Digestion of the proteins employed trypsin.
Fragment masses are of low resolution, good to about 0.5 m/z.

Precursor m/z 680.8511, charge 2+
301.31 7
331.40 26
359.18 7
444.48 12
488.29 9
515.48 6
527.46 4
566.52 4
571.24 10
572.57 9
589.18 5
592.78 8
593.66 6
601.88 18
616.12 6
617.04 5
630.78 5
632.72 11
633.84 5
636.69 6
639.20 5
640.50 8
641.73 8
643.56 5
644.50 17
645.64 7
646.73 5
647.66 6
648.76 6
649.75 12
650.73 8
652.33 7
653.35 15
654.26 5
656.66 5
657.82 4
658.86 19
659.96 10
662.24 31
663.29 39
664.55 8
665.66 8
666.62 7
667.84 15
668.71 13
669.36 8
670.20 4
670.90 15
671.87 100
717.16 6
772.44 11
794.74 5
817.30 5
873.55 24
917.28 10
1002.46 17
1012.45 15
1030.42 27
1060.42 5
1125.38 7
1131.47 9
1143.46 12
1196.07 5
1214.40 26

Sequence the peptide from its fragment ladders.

A precursor at m/z 680.8511 with charge 2+ means a neutral mass of 1359.688 Da.

y ions: C-terminus first, starting mass water plus a proton (19.018):
y? 331.40: +312.38 = possibly R + R
y? 444.48: +113.08 = L/I
y? 515.48: +71.00 = A
y? 644.50: +129.02 = E
y? 772.44: +127.94 = K/Q
y? 873.55: +101.11 = T
y? 1002.46: +128.91 = E
y? 1131.47: +129.01 = E
The gap from the last y ion to the whole peptide (MH+) is 229.22, which corresponds to possibly D + N, or K/Q + T

b ladder as read from the N-terminus, with a proton (1.007) as the base:
b? 359.18: +358.17 = an unread stretch
b? 488.29: +129.11 = E
b? 589.18: +100.89 = T
b? 717.16: +127.98 = K/Q
b? 917.28: +200.12 = possibly A + E, or C + P, or L/I + S, or T + V
b? 1030.42: +113.14 = L/I
b? 1143.46: +113.04 = L/I
b? 1214.40: +70.94 = A
From the last b ion up to MH+ less water: 128.28 = K/Q

That gives {229.22}EET(K/Q)EALLA(K/Q); these steps do not settle the rest. Leu and Ile weigh the same, so both are written L.

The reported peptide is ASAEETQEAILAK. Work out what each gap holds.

The gap of 229.22 is ASA, calculated 229.106.
Whole peptide: calculated 1359.688 Da, measured 1359.688.

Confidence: almost certain, 99%
Peak assignments: 331.40 (y3); 444.48 (y4); 515.48 (y5); 644.50 (y6); 772.44 (y7); 873.55 (y8); 1002.46 (y9); 1131.47 (y10); 601.88 (y11(2+)); 359.18 (b4); 488.29 (b5); 589.18 (b6); 717.16 (b7); 917.28 (b9); 1030.42 (b10); 1143.46 (b11); 1214.40 (b12); 571.24 (b6-H2O); 1012.45 (b10-H2O); 1125.38 (b11-H2O); 671.87 (prec-H2O(2+)); 645.64 (y6 M+1)